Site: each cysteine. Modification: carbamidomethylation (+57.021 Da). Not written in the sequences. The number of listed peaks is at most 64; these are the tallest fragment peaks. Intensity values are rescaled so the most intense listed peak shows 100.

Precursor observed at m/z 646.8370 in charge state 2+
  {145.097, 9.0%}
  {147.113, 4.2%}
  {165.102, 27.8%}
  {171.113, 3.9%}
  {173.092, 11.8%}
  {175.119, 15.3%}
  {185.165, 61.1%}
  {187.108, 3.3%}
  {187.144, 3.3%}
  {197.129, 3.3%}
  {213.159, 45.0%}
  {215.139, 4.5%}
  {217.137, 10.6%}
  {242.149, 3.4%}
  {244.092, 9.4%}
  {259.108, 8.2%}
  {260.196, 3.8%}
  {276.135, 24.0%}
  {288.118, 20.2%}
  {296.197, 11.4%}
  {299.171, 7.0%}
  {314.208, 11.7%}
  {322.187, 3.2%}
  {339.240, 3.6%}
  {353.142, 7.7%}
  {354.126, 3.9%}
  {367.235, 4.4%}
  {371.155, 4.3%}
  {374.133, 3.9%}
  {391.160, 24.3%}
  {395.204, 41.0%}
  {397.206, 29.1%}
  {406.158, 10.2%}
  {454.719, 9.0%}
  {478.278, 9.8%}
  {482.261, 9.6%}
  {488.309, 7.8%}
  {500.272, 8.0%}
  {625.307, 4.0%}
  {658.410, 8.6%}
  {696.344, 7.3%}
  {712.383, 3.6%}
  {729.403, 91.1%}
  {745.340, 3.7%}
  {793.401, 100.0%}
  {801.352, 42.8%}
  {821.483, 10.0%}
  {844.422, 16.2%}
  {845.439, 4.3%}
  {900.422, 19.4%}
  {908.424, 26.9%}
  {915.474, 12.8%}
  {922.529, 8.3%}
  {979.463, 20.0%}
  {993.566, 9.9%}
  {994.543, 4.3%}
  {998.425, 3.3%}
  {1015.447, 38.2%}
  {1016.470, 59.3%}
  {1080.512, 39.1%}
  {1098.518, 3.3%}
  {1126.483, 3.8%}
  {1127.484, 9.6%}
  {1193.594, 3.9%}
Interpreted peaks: 175.12: y1 | 322.19: y2 | 478.28: y4 | 625.31: y5 | 696.34: y6 | 793.40: y7 | 397.21: y7²⁺ | 908.42: y8 | 454.72: y8²⁺ | 979.46: y9 | 1080.51: y10 | 1193.59: y11 | 213.16: b2 | 314.21: b3 | 500.27: b5 | 729.40: y7-CH4SO | 296.20: b3-H2O | 367.24: b4-H2O | 482.26: b5-H2O | 185.17: a2 | 145.10: int(TA-CO) | 173.09: int(TA) | 187.14: int(LT-CO) | 197.13: int(LT-H2O) | 215.14: int(LT) | 288.12: int(TAD)
Sequence: VLTADPAM[Oxidation]GVFR - very strong
Molecular formula: C57H93N15O17S; Calculated mass: 1291.6595 Da; Precursor mass error: -0.0 ppm; Intensity explained: 54%; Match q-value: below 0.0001; Protein: Urocanate hydratase (hutU, Q6MJM2); Residues: 518-529; Organism: Bdellovibrio bacteriovorus; Measured neutral mass: 1291.659 Da
Likely interfering peptide: LGQATYAVVELK [z=2] - 147.11: y1 | 171.11: b2 | 260.20: y2 | 299.17: b3 | 488.31: y4 | 658.41: y6 | 922.53: y8 | 993.57: y9

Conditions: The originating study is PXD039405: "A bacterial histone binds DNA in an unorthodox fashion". Conditions of this sample: organism: Bdellovibrio bacteriovorus; material: cells; extract: whole cell extract; method: Q Exactive, HCD, 120 min gradient. Protease used: trypsin. Peptides were fragmented with HCD.